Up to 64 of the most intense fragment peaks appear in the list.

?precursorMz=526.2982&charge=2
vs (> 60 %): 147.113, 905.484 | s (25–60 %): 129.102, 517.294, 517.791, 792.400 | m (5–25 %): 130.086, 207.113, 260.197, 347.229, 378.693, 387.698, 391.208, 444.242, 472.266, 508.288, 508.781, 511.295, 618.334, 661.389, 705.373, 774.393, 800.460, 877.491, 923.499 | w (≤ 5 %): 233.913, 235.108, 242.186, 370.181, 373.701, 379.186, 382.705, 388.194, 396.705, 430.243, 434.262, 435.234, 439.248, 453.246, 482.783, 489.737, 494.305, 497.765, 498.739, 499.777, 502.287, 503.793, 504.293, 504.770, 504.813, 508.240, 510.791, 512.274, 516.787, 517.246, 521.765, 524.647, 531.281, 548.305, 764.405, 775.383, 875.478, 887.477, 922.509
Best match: SFRLNSSLK
Confidence: very strong
Chemical formula: C46H78N14O14
Precursor error: -0.3 ppm
Backbone bonds with an ion: 8 of 8
Peak assignments: 129.102 (y(1)-18), 130.086 (y(1)-17), 147.113 (y(1)), 207.113 (a(2)), 235.108 (b(2)), 242.186 (y(2)-18), 260.197 (y(2)), 347.229 (y(3)), 387.698 (b(7)-18(2+)), 388.194 (b(7)-17(2+)), 391.208 (b(3)), 396.705 (b(7)(2+)), 434.262 (y(4)), 444.242 (b(8)-18(2+)), 453.246 (b(8)(2+)), 482.783 (y(8)(2+)), 504.293 (b(4)), 517.294 (precursor-18(2+)), 517.791 (precursor-17(2+)), 531.281 (y(5)-17), 548.305 (y(5)), 618.334 (b(5)), 661.389 (y(6)), 705.373 (b(6)), 764.405 (a(7)), 774.393 (b(7)-18), 792.400 (b(7)), 800.460 (y(7)-17), 877.491 (a(8)), 887.477 (b(8)-18), 905.484 (b(8))

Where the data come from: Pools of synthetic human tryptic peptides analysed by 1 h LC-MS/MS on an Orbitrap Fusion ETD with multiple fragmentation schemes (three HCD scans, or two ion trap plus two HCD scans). Frag. method: HCD. No biological sample was used; the peptides were synthesised.